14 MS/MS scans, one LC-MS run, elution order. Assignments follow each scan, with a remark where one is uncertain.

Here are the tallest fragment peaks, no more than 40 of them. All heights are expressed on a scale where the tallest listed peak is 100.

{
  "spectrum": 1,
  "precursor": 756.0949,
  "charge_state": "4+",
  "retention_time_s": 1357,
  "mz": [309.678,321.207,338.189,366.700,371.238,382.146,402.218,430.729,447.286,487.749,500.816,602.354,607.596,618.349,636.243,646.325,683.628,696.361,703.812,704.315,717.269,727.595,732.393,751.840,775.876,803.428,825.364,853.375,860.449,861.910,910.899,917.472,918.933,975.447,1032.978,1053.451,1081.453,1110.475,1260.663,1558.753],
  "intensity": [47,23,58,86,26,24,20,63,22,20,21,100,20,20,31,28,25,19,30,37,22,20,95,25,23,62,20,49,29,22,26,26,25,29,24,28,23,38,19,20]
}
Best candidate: [+304.2071]-AAGGGGGAGGGGGGGGGGGGGAGGGGAGGGAGGGRS[+79.9663]PVR, 80% or another sequence or form, 20%
Measured neutral mass: 3020.350 Da
Fragment assignments:
* 371.238 = y3+
* 447.286 = b2+
* 618.349 = b5+
* 703.812 = y17++
* 704.315 = y17++ isotope
* 732.393 = b7+
* 751.840 = p-NH3++++
* 775.876 = y21-H3PO4++
* 803.428 = b8+
* 853.375 = y22++
* 860.449 = b9+
* 917.472 = b10+
* 975.447 = y10-H2O+
* 1081.453 = y30++

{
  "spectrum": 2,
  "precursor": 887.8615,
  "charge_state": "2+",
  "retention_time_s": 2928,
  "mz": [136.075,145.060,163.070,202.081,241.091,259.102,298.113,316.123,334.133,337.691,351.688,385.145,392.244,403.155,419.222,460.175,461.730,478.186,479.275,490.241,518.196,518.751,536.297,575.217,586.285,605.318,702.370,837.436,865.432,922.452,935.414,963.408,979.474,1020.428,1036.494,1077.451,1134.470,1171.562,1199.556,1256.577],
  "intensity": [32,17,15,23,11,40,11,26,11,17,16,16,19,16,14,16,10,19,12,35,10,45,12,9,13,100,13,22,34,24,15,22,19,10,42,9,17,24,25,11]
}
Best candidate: [+304.2071]-SSGS[+79.9663]PYGGGYGSGGGSG, 99%
Mods: a TMTpro tag on the N-terminus and phosphorylation on S4
Intensity explained: 70%
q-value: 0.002
Measured neutral mass: 1773.708 Da
Fragment assignments:
* 136.075 = Imm-Y
* 145.060 = y2-H2O+
* 163.070 = y2+
* 202.081 = y3-H2O+
* 259.102 = y4-H2O+
* 316.123 = y5-H2O+
* 334.133 = y5+
* 392.244 = b1+
* 403.155 = y6-H2O+
* 460.175 = y7-H2O+
* 478.186 = y7+
* 479.275 = b2+
* 536.297 = b3+
* 605.318 = b4-H3PO4+
* 702.370 = b5-H3PO4+
* 865.432 = b6-H3PO4+
* 922.452 = b7-H3PO4+
* 935.414 = a6+
* 963.408 = b6+
* 979.474 = b8-H3PO4+
* 1020.428 = b7+
* 1036.494 = b9-H3PO4+
* 1077.451 = b8+
* 1134.470 = b9+
* 1199.556 = b10-H3PO4+
* 1256.577 = b11-H3PO4+

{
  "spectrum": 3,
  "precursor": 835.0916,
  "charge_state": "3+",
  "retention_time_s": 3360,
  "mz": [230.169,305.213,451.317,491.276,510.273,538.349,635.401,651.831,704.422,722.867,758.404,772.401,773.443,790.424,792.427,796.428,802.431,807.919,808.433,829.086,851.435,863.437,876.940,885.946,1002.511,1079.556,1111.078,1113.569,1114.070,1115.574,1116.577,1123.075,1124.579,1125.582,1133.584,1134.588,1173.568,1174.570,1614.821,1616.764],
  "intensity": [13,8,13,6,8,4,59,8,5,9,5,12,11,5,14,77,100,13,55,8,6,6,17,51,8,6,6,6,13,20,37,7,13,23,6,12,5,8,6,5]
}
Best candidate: no confident match
Measured neutral mass: 2502.253 Da

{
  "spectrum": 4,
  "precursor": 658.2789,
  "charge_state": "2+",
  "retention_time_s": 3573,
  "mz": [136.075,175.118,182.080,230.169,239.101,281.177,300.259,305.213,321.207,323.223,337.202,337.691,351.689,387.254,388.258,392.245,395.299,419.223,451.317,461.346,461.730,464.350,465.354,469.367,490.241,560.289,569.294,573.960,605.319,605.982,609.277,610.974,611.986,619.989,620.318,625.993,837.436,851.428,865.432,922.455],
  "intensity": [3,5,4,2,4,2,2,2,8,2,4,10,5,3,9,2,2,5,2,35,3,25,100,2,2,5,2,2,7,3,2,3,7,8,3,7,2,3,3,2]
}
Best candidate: [+304.2071]-SSGS[+79.9663]PYGGGY, 85% or [+304.2071]-SS[+79.9663]GSPYGGGY, 5%
Same sequence; the site is what is uncertain.
Mods: a TMTpro tag on the N-terminus and phosphorylation on S4
Intensity explained: 9%
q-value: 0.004
Measured neutral mass: 1314.543 Da
Fragment assignments, taking the likeliest candidate:
* 136.075 = Imm-Y
* 182.080 = y1+
* 239.101 = y2+
* 305.213 = cleaved tag
* 392.245 = b1+
* 605.319 = b4-H3PO4+
* 865.432 = b6-H3PO4+
* 922.455 = b7-H3PO4+

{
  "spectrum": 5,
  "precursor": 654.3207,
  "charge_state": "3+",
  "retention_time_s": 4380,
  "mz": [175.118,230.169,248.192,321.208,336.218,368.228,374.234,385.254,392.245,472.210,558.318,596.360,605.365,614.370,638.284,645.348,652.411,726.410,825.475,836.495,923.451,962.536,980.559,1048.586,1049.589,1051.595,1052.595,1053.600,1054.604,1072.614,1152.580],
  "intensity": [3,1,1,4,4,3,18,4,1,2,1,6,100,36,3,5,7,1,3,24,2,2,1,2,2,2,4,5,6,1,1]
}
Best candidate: unidentified
Measured neutral mass: 1959.940 Da

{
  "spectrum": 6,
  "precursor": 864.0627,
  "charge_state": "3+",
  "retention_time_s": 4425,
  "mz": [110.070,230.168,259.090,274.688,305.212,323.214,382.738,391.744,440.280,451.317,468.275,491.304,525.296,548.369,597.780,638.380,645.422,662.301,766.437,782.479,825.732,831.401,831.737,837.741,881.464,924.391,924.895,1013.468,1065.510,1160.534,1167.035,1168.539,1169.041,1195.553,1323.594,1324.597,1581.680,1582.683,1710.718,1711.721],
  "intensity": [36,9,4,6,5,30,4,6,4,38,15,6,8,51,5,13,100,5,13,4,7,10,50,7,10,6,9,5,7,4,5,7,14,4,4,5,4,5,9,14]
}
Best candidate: [+304.2071]-YGLQDS[+79.9663]DEEEEEHPPK[+304.2071], 98%
Mods: a TMTpro tag on the N-terminus, phosphorylation on S6 and a TMTpro tag on K16
Intensity explained: 76%
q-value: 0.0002
Measured neutral mass: 2589.166 Da
Fragment assignments:
* 110.070 = Imm-H
* 259.090 = EE internal
* 274.688 = y2++
* 305.212 = cleaved tag
* 323.214 = y3++
* 391.744 = y4++
* 440.280 = a1+
* 451.317 = y1+
* 468.275 = b1+
* 525.296 = b2+
* 548.369 = y2+
* 638.380 = b3+
* 645.422 = y3+
* 766.437 = b4+
* 782.479 = y4+
* 831.401 = p-H3PO4+++
* 881.464 = b5+
* 924.391 = b13-H3PO4++
* 924.895 = b13-H3PO4++ isotope
* 1065.510 = b7-H3PO4+
* 1323.594 = b9-H3PO4+
* 1324.597 = b9-H3PO4+ isotope
* 1581.680 = b11-H3PO4+
* 1582.683 = b11-H3PO4+ isotope
* 1710.718 = b12-H3PO4+
* 1711.721 = b12-H3PO4+ isotope

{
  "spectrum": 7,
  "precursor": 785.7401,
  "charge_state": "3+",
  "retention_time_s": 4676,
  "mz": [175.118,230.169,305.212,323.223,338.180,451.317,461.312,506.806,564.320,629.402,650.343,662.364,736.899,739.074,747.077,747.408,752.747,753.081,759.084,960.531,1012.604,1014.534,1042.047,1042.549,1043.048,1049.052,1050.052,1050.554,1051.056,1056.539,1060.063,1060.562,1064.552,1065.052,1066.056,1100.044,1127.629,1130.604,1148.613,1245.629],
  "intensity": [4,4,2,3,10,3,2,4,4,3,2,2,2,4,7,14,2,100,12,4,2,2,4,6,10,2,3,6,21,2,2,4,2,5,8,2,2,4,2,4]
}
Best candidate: [+304.2071]-RVS[+79.9663]ISEGDDK[+304.2071]IEYR, 65% or [+304.2071]-RVSIS[+79.9663]EGDDK[+304.2071]IEYR, 25%
Same sequence; the site is what is uncertain.
Measured neutral mass: 2354.198 Da
Fragment assignments, taking the likeliest candidate:
* 175.118 = y1+
* 305.212 = cleaved tag
* 338.180 = y2+
* 461.312 = b1+
* 506.806 = y5++
* 564.320 = y6++
* 629.402 = b3-H3PO4+
* 650.343 = y8++
* 753.081 = p-H3PO4+++
* 960.531 = b12-H3PO4++
* 1012.604 = y5+
* 1056.539 = b6+
* 1127.629 = y6+
* 1130.604 = b8-H3PO4+
* 1245.629 = b9-H3PO4+

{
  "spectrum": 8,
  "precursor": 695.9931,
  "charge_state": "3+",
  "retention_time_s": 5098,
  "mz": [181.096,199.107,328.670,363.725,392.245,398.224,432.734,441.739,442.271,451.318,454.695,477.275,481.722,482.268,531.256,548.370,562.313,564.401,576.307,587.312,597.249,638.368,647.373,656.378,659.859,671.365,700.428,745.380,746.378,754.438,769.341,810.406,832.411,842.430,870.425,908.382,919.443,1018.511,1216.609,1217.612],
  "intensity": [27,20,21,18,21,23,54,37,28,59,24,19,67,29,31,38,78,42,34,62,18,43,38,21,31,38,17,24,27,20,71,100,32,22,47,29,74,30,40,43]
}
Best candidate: [+304.2071]-HLGGS[+79.9663]GSVVPGS[+79.9663]PSLDR, 65% or [+304.2071]-HLGGSGS[+79.9663]VVPGS[+79.9663]PSLDR, 15% or another sequence or form, 20%
Same sequence; the site is what is uncertain.
Measured neutral mass: 2084.957 Da
Fragment assignments, taking the likeliest candidate:
* 328.670 = y6-H3PO4++
* 398.224 = b6-H3PO4++
* 441.739 = b7-H3PO4++
* 442.271 = b1+
* 454.695 = y8++
* 481.722 = b7-H2O++
* 531.256 = b8-H2O++
* 587.312 = y5+
* 810.406 = y8-H3PO4+
* 908.382 = y8+

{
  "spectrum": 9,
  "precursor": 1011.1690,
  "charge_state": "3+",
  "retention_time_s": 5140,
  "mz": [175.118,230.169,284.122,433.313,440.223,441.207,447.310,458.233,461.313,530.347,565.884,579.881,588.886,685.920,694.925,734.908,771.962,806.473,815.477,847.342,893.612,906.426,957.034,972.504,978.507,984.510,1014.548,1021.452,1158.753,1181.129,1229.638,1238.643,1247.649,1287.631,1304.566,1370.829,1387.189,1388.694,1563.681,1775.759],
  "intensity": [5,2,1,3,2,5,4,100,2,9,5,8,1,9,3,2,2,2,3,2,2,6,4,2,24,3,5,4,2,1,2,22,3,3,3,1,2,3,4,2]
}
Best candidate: [+304.2071]-RK[+304.2071]PS[+79.9663]VPDTASPADDSFVDPGER, 95%
Mods: a TMTpro tag on the N-terminus, a TMTpro tag on K2 and phosphorylation on S4
Intensity explained: 88%
Measured neutral mass: 3030.485 Da
Fragment assignments:
* 175.118 = y1+
* 284.122 = PAD internal
* 440.223 = y4-H2O+
* 441.207 = y4-NH3+
* 447.310 = b2++
* 458.233 = y4+
* 461.313 = b1+
* 530.347 = b4-H3PO4++
* 579.881 = b5-H3PO4++
* 685.920 = b7-H3PO4++
* 734.908 = b7++
* 771.962 = b9-H3PO4++
* 815.477 = b10-H3PO4++
* 893.612 = b2+
* 906.426 = y8+
* 957.034 = b13-H3PO4++
* 978.507 = p-H3PO4+++
* 1014.548 = b14-H3PO4++
* 1021.452 = y9+
* 1158.753 = b5-H3PO4+
* 1181.129 = b17-H3PO4++
* 1238.643 = b18-H3PO4++
* 1287.631 = b18++
* 1304.566 = y12+
* 1370.829 = b7-H3PO4+
* 1563.681 = y15+
* 1775.759 = y17+

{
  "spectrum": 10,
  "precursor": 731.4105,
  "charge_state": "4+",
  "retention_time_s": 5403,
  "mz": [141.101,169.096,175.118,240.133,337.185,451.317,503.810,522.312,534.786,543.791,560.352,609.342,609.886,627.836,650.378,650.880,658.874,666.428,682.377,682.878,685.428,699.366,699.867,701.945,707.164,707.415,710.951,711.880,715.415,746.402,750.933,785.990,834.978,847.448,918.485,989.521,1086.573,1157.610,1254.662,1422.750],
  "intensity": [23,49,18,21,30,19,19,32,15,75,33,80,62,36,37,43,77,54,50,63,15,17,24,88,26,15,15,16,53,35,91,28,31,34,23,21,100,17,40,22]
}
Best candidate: [+304.2071]-AK[+304.2071]S[+79.9663]ELVLAPAPAPAATHSPLHR, 75% or another sequence or form, 25%
Measured neutral mass: 2921.613 Da
Fragment assignments:
* 141.101 = AP-CO internal
* 169.096 = AP internal
* 175.118 = y1+
* 240.133 = APA internal
* 337.185 = APAP internal
* 503.810 = b4-H3PO4++
* 522.312 = y4+
* 534.786 = y10-H2O++
* 543.791 = y10++
* 560.352 = b5-H3PO4++
* 609.342 = y5+
* 609.886 = b6-H3PO4++
* 627.836 = y12++
* 658.874 = b6++
* 666.428 = b7-H3PO4++
* 701.945 = b8-H3PO4++
* 711.880 = y14++
* 715.415 = b7++
* 746.402 = y6+
* 750.933 = b8++
* 785.990 = b10-H3PO4++
* 834.978 = b10++
* 847.448 = y7+
* 918.485 = y8+
* 989.521 = y9+
* 1086.573 = y10+
* 1157.610 = y11+
* 1254.662 = y12+
* 1422.750 = y14+

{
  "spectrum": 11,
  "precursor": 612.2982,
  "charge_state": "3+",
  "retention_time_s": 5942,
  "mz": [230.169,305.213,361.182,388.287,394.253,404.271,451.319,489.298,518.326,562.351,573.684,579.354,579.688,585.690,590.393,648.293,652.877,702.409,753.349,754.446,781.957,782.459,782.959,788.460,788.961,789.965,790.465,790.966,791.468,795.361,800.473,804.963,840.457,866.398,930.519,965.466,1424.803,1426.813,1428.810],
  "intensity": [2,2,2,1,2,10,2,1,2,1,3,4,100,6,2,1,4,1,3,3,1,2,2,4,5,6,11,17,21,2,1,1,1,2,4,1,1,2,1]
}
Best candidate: [+304.2071]-TT[+79.9663]PSVVAFTADGER, 70% or [+304.2071]-TTPS[+79.9663]VVAFTADGER, 10% or [+304.2071]-T[+79.9663]TPSVVAFTADGER, 10%
Same sequence; the site is what is uncertain.
Measured neutral mass: 1833.873 Da
Fragment assignments, taking the likeliest candidate:
* 305.213 = cleaved tag
* 361.182 = y3+
* 489.298 = b2-H3PO4+
* 648.293 = y6+
* 753.349 = b4-H2O+
* 795.361 = y7+
* 866.398 = y8+
* 965.466 = y9+

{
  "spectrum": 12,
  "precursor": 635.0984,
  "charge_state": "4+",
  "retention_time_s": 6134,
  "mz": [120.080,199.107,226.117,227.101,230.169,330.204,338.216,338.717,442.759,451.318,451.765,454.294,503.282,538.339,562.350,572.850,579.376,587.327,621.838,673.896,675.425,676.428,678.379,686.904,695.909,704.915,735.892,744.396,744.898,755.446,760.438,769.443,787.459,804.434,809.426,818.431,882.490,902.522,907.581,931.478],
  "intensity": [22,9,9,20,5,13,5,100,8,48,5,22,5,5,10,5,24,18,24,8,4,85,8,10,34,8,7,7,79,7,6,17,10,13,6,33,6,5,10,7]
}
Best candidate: [+304.2071]-K[+304.2071]TS[+79.9663]PASLDFPEPQK[+304.2071], 90% or [+304.2071]-K[+304.2071]T[+79.9663]SPASLDFPEPQK[+304.2071], 10%
Same sequence; the site is what is uncertain.
Mods: a TMTpro tag on the N-terminus, a TMTpro tag on K1, phosphorylation on S3 and a TMTpro tag on K14
Intensity explained: 89%
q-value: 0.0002
Measured neutral mass: 2536.364 Da
Fragment assignments, taking the likeliest candidate:
* 120.080 = Imm-F
* 199.107 = PE-CO internal
* 226.117 = PQ internal
* 227.101 = PE internal
* 330.204 = y3-NH3++
* 338.717 = y3++
* 442.759 = y5-H2O++
* 451.318 = y1+
* 451.765 = y5++
* 454.294 = b3-H3PO4++
* 503.282 = b3++
* 538.339 = b5-H3PO4++
* 562.350 = y2-NH3+
* 579.376 = y2+
* 587.327 = b5++
* 621.838 = b6-H2O++
* 676.428 = y3+
* 678.379 = b7-H2O++
* 695.909 = b8-H3PO4++
* 735.892 = b8-H2O++
* 744.898 = b8++
* 769.443 = b9-H3PO4++
* 787.459 = y4-H2O+
* 809.426 = b9-H2O++
* 818.431 = b9++
* 882.490 = b11-H3PO4++
* 902.522 = y5+
* 907.581 = b3-H3PO4+
* 931.478 = b11++

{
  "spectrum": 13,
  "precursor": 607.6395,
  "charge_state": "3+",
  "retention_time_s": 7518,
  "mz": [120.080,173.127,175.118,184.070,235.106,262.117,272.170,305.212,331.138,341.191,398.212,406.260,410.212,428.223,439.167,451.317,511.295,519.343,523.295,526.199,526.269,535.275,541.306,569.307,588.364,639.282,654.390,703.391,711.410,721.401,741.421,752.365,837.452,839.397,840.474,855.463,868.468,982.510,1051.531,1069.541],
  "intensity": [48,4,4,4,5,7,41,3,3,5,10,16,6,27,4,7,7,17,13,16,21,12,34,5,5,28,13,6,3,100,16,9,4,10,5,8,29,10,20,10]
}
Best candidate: [+304.2071]-TLSDFNSLISS[+79.9663]PR, 99%
Mods: a TMTpro tag on the N-terminus and phosphorylation on S11
Intensity explained: 82%
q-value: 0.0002
Measured neutral mass: 1819.897 Da
Fragment assignments:
* 120.080 = Imm-F
* 175.118 = y1+
* 262.117 = FN internal
* 272.170 = y2+
* 305.212 = cleaved tag
* 341.191 = y3-H3PO4+
* 406.260 = b1+
* 428.223 = y4-H3PO4+
* 439.167 = y3+
* 519.343 = b2+
* 526.199 = y4+
* 541.306 = y5-H3PO4+
* 588.364 = b3-H2O+
* 639.282 = y5+
* 654.390 = y6-H3PO4+
* 703.391 = b4-H2O+
* 721.401 = b4+
* 741.421 = y7-H3PO4+
* 752.365 = y6+
* 839.397 = y7+
* 840.474 = a5+
* 855.463 = y8-H3PO4+
* 868.468 = b5+
* 982.510 = b6+
* 1051.531 = b7-H2O+
* 1069.541 = b7+

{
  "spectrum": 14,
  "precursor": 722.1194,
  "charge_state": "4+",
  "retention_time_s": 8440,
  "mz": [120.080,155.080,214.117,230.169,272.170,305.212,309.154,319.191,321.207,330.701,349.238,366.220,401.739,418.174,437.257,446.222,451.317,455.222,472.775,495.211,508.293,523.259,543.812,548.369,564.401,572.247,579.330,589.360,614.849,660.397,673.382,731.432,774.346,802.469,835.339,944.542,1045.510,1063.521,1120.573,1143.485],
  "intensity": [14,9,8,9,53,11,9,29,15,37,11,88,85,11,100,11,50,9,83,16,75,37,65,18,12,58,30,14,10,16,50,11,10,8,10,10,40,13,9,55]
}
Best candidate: [+304.2071]-AAAAAAAAAAAAASVGGTIPGPGPGGGQS[+79.9663]PR, 85% or another sequence or form, 15%
Mods: a TMTpro tag on the N-terminus and phosphorylation on S29
Intensity explained: 31%
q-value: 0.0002
Measured neutral mass: 2884.448 Da
Fragment assignments:
* 214.117 = AAA internal
* 272.170 = y2+
* 305.212 = cleaved tag
* 309.154 = PGPG internal
* 418.174 = y8++
* 446.222 = y10-H3PO4++
* 495.211 = y10++
* 523.259 = y12-H3PO4++
* 572.247 = y12++
* 589.360 = b4+
* 660.397 = b5+
* 731.432 = b6+
* 802.469 = b7+
* 835.339 = y8+
* 944.542 = b9+
* 1045.510 = y12-H3PO4+
* 1143.485 = y12+

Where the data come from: Sample conditions: fraction: 5. The digestion used trypsin. MS2 fragmentation method: HCD.